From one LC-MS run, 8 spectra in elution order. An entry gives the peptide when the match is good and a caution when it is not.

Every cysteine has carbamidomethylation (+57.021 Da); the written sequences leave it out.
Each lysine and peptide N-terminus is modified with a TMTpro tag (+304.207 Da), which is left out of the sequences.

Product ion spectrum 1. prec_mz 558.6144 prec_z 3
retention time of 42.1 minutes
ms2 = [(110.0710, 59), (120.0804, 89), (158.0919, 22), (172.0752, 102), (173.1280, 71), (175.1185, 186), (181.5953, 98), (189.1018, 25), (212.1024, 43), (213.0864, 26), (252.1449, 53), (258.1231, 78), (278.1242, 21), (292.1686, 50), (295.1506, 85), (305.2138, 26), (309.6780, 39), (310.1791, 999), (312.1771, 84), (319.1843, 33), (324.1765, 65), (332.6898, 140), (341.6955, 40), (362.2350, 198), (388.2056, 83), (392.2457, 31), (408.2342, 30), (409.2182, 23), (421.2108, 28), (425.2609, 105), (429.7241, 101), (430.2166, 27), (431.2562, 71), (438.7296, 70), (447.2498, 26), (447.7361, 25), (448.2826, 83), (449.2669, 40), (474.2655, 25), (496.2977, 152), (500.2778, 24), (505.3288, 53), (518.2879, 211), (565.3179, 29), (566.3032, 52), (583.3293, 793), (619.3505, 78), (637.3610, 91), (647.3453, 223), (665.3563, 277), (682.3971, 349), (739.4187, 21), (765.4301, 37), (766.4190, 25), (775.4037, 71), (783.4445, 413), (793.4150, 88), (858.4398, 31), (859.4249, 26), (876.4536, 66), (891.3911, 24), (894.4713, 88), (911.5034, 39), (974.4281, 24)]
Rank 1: GSS[Phospho]FQTVSALHR [probable, 95%]; or GS[Phospho]SFQTVSALHR [unlikely, 5%]
Localization is not certain.
Modifications: phosphorylation on S3
What each peak is for the first candidate: 110.07 (imm(H)), 120.08 (imm(F)), 158.09 (y1-NH3), 175.12 (y1), 292.17 (y5²⁺), 295.15 (y2-NH3), 305.21 (intact tag), 312.18 (y2), 362.24 (b1), 408.23 (y3-NH3), 409.22 (int. SALH), 425.26 (y3), 431.26 (b2-H2O), 447.25 (y8-H2O²⁺), 449.27 (b2), 496.30 (y4), 518.29 (b3-H3PO4), 565.32 (y5-H2O), 566.30 (y5-NH3), 583.33 (y5), 665.36 (b4-H3PO4), 682.40 (y6), 765.43 (y7-H2O), 766.42 (y7-NH3), 783.44 (y7), 793.42 (b5-H3PO4), 891.39 (b5), 911.50 (y8), 974.43 (b6-H2O)

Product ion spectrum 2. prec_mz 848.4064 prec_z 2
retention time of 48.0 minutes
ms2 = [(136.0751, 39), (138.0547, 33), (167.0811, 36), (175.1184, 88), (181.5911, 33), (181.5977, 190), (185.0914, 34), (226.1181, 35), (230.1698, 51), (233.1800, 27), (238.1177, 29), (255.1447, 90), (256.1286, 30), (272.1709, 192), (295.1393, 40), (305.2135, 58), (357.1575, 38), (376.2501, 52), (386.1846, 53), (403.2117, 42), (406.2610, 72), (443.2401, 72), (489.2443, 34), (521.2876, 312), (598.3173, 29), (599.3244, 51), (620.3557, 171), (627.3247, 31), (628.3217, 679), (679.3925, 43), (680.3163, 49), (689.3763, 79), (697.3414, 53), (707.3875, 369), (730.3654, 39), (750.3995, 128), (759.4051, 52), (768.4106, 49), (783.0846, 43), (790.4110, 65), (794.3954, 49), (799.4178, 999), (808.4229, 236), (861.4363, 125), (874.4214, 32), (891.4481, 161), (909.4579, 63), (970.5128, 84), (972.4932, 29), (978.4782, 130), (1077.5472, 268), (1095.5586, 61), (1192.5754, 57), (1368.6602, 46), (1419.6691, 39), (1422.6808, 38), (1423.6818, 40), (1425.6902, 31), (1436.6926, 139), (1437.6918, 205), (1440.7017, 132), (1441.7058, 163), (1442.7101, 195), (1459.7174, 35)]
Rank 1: TDVSPPS[Phospho]PQMPR [confident, 99%]
Modifications: phosphorylation on S7
What each peak is: 167.08 (int. SP-H2O), 175.12 (y1), 185.09 (int. SP), 226.12 (int. PQ), 255.14 (y2-NH3), 272.17 (y2), 305.21 (intact tag), 357.16 (int. PQM), 386.18 (y3-NH3), 403.21 (y3), 406.26 (b1), 521.29 (b2), 620.36 (b3), 628.32 (y5), 679.39 (a4), 689.38 (b4-H2O), 697.34 (y6-H3PO4), 707.39 (b4), 794.40 (y7-H3PO4), 799.42 (prec-H3PO4²⁺), 891.45 (y8-H3PO4), 970.51 (b7-H3PO4), 978.48 (y9-H3PO4), 1077.55 (y10-H3PO4), 1192.58 (y11-H3PO4)

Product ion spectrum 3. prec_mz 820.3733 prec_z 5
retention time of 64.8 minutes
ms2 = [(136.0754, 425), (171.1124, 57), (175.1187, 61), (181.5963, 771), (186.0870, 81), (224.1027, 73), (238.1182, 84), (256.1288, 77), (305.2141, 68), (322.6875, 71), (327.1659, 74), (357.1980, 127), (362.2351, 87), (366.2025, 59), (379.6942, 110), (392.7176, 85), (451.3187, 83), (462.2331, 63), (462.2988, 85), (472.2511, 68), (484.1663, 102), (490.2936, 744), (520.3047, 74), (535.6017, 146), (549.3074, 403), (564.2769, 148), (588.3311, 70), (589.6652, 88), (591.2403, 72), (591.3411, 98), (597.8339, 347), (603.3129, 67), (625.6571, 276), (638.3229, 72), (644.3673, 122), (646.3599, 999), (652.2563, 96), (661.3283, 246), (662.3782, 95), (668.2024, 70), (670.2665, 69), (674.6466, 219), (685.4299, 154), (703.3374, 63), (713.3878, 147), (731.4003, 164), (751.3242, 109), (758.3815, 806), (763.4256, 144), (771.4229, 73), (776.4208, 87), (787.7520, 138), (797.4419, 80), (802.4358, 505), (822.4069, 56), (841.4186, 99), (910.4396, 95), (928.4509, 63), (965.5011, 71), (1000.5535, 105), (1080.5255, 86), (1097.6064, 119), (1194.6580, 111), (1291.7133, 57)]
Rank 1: GQPGSAYDGTGQPSAAYLSM[Oxidation]SQGAVANANST[Phospho]PPPYER [likely, 80%]; or GQPGSAYDGTGQPSAAYLSM[Oxidation]SQGAVANANS[Phospho]TPPPYER [unlikely, 10%]
Localization is not certain.
What each peak is for the first candidate: 136.08 (imm(Y)), 175.12 (y1), 238.12 (int. PSA-H2O), 256.13 (int. PSA), 305.21 (intact tag), 327.17 (int. PSAA), 362.24 (b1), 379.69 (y6²⁺), 462.30 (a2), 490.29 (b2), 564.28 (y4), 591.24 (int. PGSAYD), 603.31 (int. PSAAYL), 644.37 (b4), 661.33 (y5), 713.39 (b5-H2O), 731.40 (b5), 758.38 (y6), 802.44 (b6), 841.42 (y7-H3PO4), 928.45 (y8-H3PO4), 965.50 (b7), 1080.53 (b8)

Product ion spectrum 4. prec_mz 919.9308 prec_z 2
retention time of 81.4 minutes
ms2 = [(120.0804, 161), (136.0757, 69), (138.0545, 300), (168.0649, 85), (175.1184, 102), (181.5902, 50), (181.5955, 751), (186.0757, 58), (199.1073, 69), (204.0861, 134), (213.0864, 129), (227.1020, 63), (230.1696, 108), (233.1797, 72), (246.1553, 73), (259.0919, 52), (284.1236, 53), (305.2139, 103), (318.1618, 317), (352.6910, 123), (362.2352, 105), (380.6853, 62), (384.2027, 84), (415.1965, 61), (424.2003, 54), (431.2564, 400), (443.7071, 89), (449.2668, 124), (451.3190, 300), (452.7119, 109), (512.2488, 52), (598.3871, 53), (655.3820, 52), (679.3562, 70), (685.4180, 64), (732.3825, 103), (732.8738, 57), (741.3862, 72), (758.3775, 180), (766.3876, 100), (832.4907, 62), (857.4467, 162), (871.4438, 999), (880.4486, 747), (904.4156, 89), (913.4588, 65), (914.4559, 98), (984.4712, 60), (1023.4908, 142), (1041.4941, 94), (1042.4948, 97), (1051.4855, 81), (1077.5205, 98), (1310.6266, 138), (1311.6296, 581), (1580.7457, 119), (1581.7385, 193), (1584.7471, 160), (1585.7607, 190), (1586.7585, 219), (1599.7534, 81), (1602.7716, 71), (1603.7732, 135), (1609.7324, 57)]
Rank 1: GS[Phospho]PHYFSPFRPY [probable, 90%]
Modifications: phosphorylation on S2
What each peak is: 120.08 (imm(F)), 136.08 (imm(Y)), 305.21 (intact tag), 362.24 (b1), 431.26 (b2-H3PO4), 679.36 (y5), 766.39 (y6), 913.46 (y7), 1310.63 (y10)

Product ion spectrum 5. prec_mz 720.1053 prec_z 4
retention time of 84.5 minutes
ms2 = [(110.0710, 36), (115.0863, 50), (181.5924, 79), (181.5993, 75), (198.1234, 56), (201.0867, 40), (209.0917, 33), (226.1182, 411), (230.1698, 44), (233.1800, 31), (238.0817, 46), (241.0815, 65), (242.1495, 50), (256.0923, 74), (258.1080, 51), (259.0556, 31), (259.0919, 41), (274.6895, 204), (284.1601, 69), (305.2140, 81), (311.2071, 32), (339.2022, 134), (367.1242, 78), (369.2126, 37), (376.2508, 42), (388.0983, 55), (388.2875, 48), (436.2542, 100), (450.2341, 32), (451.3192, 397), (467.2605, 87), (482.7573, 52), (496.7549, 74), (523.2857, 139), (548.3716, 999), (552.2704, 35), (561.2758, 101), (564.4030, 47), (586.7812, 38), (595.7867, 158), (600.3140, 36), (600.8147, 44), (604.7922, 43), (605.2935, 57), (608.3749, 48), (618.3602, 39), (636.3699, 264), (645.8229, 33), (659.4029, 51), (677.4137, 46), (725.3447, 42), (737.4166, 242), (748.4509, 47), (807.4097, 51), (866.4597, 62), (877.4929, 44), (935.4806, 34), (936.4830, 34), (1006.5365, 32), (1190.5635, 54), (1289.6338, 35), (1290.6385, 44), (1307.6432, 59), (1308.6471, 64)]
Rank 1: MSLTES[Phospho]GESVPQIQEEAEPK [confident, 98%]
Modifications: phosphorylation on S6
What each peak is: 198.12 (int. PQ-CO), 201.09 (int. EA), 226.12 (int. PQ), 241.08 (int. EE-H2O), 242.15 (int. QI), 258.11 (int. QE), 259.09 (int. EE), 274.69 (y2²⁺), 284.16 (int. SVP), 305.21 (intact tag), 339.20 (int. PQI), 436.25 (b1), 451.32 (y1), 467.26 (int. PQIQ), 523.29 (b2), 548.37 (y2), 608.37 (a3), 618.36 (b3-H2O), 636.37 (b3), 659.40 (y3-H2O), 677.41 (y3), 725.34 (int. PQIQEE), 737.42 (b4), 748.45 (y4), 866.46 (b5), 877.49 (y5), 935.48 (b6-H3PO4), 936.48 (b6-H3PO4 iso1), 1006.54 (y6), 1307.64 (b10-H3PO4), 1308.65 (b10-H3PO4 iso1)

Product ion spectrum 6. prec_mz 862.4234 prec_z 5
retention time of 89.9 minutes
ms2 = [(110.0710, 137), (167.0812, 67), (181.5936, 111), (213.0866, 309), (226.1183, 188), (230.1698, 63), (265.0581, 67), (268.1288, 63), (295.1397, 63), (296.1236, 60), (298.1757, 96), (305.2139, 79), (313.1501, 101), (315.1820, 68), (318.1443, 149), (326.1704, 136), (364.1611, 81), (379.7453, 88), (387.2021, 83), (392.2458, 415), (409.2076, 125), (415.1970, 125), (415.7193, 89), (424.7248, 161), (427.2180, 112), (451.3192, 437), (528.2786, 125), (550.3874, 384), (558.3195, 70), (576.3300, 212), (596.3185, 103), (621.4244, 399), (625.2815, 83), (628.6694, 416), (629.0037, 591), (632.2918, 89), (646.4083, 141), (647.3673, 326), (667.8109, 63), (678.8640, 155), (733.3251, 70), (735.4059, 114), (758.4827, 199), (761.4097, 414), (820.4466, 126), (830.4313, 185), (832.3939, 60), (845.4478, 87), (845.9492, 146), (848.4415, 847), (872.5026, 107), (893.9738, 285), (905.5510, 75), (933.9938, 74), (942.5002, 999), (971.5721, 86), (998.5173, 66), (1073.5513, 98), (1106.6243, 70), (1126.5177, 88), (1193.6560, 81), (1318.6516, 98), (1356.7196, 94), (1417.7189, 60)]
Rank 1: SPSANSPQSSAVS[Phospho]PTPDITSEPPGYIYSSNFHAVK [possible, 55%]; or SPSANSPQSSAVSPT[Phospho]PDITSEPPGYIYSSNFHAVK [unlikely, 25%]; or SPSANSPQSSAVSPTPDITS[Phospho]EPPGYIYSSNFHAVK [unlikely, 10%]; or SPSANSPQSSAVSPTPDIT[Phospho]SEPPGYIYSSNFHAVK [unlikely, 5%]
Localization is not certain.
What each peak is for the first candidate: 110.07 (imm(H)), 213.09 (int. PD), 226.12 (int. PQ), 265.06 (int. S[Phospho]P), 295.14 (int. SPQ-H2O), 305.21 (intact tag), 313.15 (int. SPQ), 318.14 (int. PGY), 326.17 (int. PDI), 379.75 (y4²⁺), 392.25 (b1), 415.20 (int. PPGY), 427.22 (int. TPDI), 451.32 (y1), 528.28 (int. PPGYI), 550.39 (y2), 558.32 (b3-H2O), 576.33 (b3), 596.32 (y13³⁺), 621.42 (y3), 628.67 (y14³⁺), 629.00 (y14³⁺ iso1), 647.37 (b4), 678.86 (y9²⁺), 735.41 (y10²⁺), 758.48 (y4), 761.41 (b5), 820.45 (a6), 830.43 (b6-H2O), 845.45 (y12²⁺), 845.95 (y12²⁺ iso1), 848.44 (b6), 893.97 (y13²⁺), 905.55 (y5), 933.99 (y14-NH3²⁺), 942.50 (y14²⁺), 998.52 (y15-NH3²⁺), 1073.55 (b8), 1106.62 (y7), 1193.66 (y8), 1318.65 (b11), 1356.72 (y9), 1417.72 (b12)

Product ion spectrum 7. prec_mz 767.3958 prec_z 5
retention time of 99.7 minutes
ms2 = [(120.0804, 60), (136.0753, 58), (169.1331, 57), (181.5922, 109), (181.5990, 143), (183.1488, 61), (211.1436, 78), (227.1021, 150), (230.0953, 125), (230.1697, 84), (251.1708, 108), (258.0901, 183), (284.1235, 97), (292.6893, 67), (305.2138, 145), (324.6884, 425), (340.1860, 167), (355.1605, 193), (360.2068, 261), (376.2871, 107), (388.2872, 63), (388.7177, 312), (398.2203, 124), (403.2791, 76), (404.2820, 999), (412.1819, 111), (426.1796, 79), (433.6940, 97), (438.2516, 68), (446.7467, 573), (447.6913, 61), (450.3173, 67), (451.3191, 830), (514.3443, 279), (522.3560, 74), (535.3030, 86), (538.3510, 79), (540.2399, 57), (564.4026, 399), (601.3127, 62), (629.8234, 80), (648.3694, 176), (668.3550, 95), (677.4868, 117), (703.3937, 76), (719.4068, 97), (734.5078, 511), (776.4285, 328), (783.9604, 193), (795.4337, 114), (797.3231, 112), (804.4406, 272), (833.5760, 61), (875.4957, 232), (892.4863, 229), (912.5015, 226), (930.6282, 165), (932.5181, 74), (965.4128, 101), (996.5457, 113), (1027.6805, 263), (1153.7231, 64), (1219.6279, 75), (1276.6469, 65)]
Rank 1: VPM[Oxidation]AGVGGTEGPEQLPAPCPSQTGS[Phospho]PPVGLIK [probable, 90%]; or VPM[Oxidation]AGVGGTEGPEQLPAPCPS[Phospho]QTGSPPVGLIK [unlikely, 5%]
Localization is not certain.
Modifications: oxidation on M3 and phosphorylation on S25
What each peak is for the first candidate: 183.15 (int. LP-CO), 211.14 (int. LP), 227.10 (int. PE), 230.10 (int. PC-CO), 258.09 (int. PC), 284.12 (int. EGP), 305.21 (intact tag), 355.16 (int. PEQ), 376.29 (a1), 404.28 (b1), 412.18 (int. GPEQ), 426.18 (int. PAPC), 451.32 (y1), 514.34 (y7²⁺), 564.40 (y2), 648.37 (b3), 677.49 (y3), 719.41 (b4), 734.51 (y4), 776.43 (b5), 783.96 (y13-H3PO4²⁺), 833.58 (y5), 875.50 (b6), 912.50 (y15-H3PO4²⁺), 930.63 (y6), 932.52 (b7), 996.55 (y17-H3PO4²⁺), 1027.68 (y7), 1153.72 (y9-H3PO4), 1219.63 (b10), 1276.65 (b11)

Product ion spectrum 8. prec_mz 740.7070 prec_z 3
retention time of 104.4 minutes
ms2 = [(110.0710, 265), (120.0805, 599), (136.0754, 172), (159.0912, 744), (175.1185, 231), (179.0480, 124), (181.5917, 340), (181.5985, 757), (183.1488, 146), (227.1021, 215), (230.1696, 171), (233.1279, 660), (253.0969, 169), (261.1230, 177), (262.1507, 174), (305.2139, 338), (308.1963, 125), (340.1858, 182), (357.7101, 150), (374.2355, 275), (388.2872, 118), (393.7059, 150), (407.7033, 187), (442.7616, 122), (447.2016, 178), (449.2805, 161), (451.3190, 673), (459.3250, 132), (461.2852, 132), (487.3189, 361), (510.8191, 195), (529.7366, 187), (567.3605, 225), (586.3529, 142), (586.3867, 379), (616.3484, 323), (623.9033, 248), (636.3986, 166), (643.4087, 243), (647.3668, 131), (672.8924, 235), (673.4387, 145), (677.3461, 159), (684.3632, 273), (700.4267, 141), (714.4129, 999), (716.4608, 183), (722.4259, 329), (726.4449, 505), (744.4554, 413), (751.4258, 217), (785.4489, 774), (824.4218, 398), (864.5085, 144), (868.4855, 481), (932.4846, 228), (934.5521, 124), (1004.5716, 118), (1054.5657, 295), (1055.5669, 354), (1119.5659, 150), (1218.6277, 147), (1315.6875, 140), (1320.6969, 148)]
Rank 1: S[Phospho]LVGTPYWM[Oxidation]APELISR [confident, 99%]
Modifications: phosphorylation on S1 and oxidation on M9
What each peak is: 136.08 (imm(Y)), 159.09 (imm(W)), 175.12 (y1), 262.15 (y2), 305.21 (intact tag), 340.19 (int. PEL), 357.71 (y6²⁺), 447.20 (int. PYW), 487.32 (b2-H3PO4), 586.39 (b3-H3PO4), 643.41 (b4-H3PO4), 684.36 (b3), 714.41 (y6), 744.46 (b5-H3PO4), 785.45 (y7), 824.42 (b5-H2O), 868.49 (y8-CH4SO), 932.48 (y8), 1004.57 (b7-H3PO4), 1054.57 (y9-CH4SO), 1055.57 (y9-CH4SO iso1)

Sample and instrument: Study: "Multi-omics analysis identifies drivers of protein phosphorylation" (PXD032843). organism=Mus musculus. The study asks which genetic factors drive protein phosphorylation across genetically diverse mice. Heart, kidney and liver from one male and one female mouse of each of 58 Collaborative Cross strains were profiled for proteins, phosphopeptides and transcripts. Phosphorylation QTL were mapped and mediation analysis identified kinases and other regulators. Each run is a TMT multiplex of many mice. Conditions of this sample: strain: Collaborative Cross strains (mixed in multiplex); material: heart; treatment: fasted 6 hours; extract: Fe-NTA phosphopeptide enrichment; multiplexed samples: male and female mice of 58 Collaborative Cross strains plus pooled reference. Protein cleavage by trypsin. Fragmentation by HCD.